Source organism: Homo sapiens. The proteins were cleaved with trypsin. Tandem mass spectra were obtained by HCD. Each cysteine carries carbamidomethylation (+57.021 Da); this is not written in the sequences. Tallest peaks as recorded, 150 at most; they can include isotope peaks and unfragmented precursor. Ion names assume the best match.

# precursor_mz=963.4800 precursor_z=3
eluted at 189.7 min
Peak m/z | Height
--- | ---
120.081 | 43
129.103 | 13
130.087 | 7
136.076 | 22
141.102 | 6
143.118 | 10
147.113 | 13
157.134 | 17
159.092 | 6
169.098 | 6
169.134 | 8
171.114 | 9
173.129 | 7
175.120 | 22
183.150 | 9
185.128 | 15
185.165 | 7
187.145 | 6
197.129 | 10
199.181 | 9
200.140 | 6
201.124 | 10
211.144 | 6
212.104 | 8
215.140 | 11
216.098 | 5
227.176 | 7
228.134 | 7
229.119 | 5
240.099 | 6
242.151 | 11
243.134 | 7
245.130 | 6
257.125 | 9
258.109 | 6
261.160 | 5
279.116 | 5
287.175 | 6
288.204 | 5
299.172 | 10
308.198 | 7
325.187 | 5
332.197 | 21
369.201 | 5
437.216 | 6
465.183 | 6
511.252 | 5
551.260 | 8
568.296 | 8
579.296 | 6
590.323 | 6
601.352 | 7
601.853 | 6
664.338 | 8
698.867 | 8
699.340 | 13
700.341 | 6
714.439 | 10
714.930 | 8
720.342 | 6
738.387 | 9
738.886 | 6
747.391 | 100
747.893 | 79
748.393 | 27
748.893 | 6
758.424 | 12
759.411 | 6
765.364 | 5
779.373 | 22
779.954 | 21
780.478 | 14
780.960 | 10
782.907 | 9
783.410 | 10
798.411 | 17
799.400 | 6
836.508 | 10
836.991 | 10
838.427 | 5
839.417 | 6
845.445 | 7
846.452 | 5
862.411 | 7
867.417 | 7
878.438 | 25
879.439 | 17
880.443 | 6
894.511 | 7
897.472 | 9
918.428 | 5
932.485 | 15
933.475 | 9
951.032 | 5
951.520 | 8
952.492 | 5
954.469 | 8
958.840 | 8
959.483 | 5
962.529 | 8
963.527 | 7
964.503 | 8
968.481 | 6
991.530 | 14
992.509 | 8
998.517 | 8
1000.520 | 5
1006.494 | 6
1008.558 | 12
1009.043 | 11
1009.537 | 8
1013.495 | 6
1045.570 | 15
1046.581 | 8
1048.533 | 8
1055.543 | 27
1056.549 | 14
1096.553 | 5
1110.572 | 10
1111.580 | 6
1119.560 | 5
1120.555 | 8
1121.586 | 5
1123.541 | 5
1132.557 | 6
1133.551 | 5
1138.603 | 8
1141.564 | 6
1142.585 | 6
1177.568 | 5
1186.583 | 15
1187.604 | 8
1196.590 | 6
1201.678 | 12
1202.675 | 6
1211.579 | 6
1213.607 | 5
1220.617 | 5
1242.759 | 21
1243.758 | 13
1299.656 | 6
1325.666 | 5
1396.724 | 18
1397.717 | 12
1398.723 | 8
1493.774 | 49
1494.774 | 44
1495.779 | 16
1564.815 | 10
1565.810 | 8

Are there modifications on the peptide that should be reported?
None to report.

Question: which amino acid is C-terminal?
R, that is, arginine.

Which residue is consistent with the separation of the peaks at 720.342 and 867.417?
The residue matching the gap of 147.075 is phenylalanine (F), residue mass 147.068.

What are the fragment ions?
imm. F at 120.081; a2+ at 157.134; y1+ at 175.120; b2+ at 185.128; AQG internal at 257.125; ADA internal at 258.109; PPL internal at 308.198; b3+ at 332.197; y3+ at 369.201; FMAD internal at 465.183; y5+ at 568.296; y13++ at 698.867; y6+ at 699.340; y6+ isotope at 700.341; b7+ at 720.342; y14-H2O++ at 738.387; y14-H2O++ isotope at 738.886; y14++ at 747.391; y14++ isotope at 747.893; y14++ 2nd isotope at 748.393; y14++ 3rd isotope at 748.893; y15++ at 782.907; y15++ isotope at 783.410; y7+ at 798.411; y16-NH3++ at 838.427; a8+ at 839.417; b8+ at 867.417; y8+ at 897.472; y18-NH3++ at 959.483; y9+ at 998.517; y10+ at 1055.543; y10+ isotope at 1056.549; y21++ at 1120.555; y11+ at 1186.583; y23++ at 1213.607; y12+ at 1299.656; y13+ at 1396.724; y13+ isotope at 1397.717; y13+ 2nd isotope at 1398.723; y14+ at 1493.774; y14+ isotope at 1494.774; y14+ 2nd isotope at 1495.779; y15+ at 1564.815; y15+ isotope at 1565.810

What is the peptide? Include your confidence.
AIFMADAFSELQAPPLMGTVVMAQGHR
Confidence: 99%

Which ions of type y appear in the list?
y1, y3, y5, y6, y7, y8, y9, y10, y11, y12, y13, y14, y15, y21 and y23.

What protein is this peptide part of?
MAD2L1-binding protein (MAD2L1BP, Q15013), residues 193 to 219.